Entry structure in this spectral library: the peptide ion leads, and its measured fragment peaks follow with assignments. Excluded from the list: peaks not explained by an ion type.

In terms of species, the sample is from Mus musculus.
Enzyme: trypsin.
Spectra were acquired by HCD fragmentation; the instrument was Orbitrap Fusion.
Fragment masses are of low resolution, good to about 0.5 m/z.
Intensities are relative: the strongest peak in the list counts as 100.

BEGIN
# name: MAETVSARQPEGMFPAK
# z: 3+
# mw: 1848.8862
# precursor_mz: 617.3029
# ProductMz  Relative  ion
1004.45  5  y9
860.07  81  y16²⁺
824.58  100  y15²⁺
815.58  16  y15-H2O²⁺
760.07  69  y14²⁺
709.60  45  y13²⁺
660.09  71  y12²⁺
462.38  5  y4
438.65  4  y8²⁺
433.29  5  b4
332.19  14  b3
315.24  33  y3
218.21  8  y2
203.12  40  b2
201.22  8  y2-NH3
175.15  52  a2
147.10  17  y1
129.17  13  y1-H2O
END
ID confidence: confident, 99%

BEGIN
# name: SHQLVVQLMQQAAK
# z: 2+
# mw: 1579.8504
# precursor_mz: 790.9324
# ProductMz  Relative  ion
1357.74  18  y12+i
1356.76  26  y12
1229.73  13  y11+i
1228.67  29  y11
1115.64  24  y10
1098.55  8  y10-NH3
1036.63  7  b9
1017.58  13  y9+i
1016.51  48  y9
918.53  10  y8+i
917.50  25  y8
905.54  8  b8
900.41  9  y8-NH3
677.30  5  y6+i
676.36  15  y6
665.53  8  b6+i
664.43  15  b6
566.32  8  b5+i
565.28  26  b5
545.36  9  y5
537.33  7  a5
528.32  6  y5-NH3
467.25  12  b4+i
466.24  37  b4
453.22  5  b8²⁺
438.29  5  a4
417.16  10  y4
399.37  6  y4-H2O
354.13  14  b3+i
353.07  73  b3
335.23  7  b3-H2O
289.17  8  y3
225.09  100  b2
218.16  8  y2
208.06  16  b2-NH3
197.11  12  a2
147.06  12  y1
129.12  12  y1-H2O
END
ID confidence: confident, 99%

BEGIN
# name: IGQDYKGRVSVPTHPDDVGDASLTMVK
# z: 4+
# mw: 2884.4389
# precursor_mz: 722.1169
# ProductMz  Relative  ion
1347.66  7  y13
1246.25  5  b24-H2O²⁺
1148.28  9  b22²⁺
1136.52  7  y11+i
1135.54  10  y11
1021.53  7  y10+i
1020.55  10  y10
921.44  33  y9
906.10  47  y25³⁺
863.48  58  y24³⁺
837.03  18  b24³⁺
824.98  30  y23³⁺
770.12  86  b14²⁺
674.59  100  y13²⁺
622.90  47  b17³⁺
584.54  34  b16³⁺
549.32  8  a5
513.89  9  b14³⁺
478.34  7  y4
414.18  9  b4
377.33  5  y3
299.22  6  b3
246.24  12  y2
171.08  10  b2
147.12  16  y1
136.17  7  immonium Y
129.12  14  y1-H2O
END
ID confidence: confident, 99%

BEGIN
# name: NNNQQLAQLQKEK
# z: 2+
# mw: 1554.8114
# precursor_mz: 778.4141
# ProductMz  Relative  ion
1327.80  15  y11
1213.64  19  y10
1086.53  16  y9+i
1085.52  40  y9
1007.55  16  b9-NH3
958.50  22  y8+i
957.53  54  y8
845.28  18  y7+i
844.23  36  y7
773.51  100  y6
664.20  49  y11²⁺
645.41  29  y5
532.48  24  y4
471.15  18  b4
454.21  18  b4-NH3
404.31  25  y3
326.02  17  b3-NH3
276.14  17  y2
258.16  13  y2-H2O
229.16  27  b2
147.17  17  y1
129.09  54  y1-H2O
END
ID confidence: confident, 99%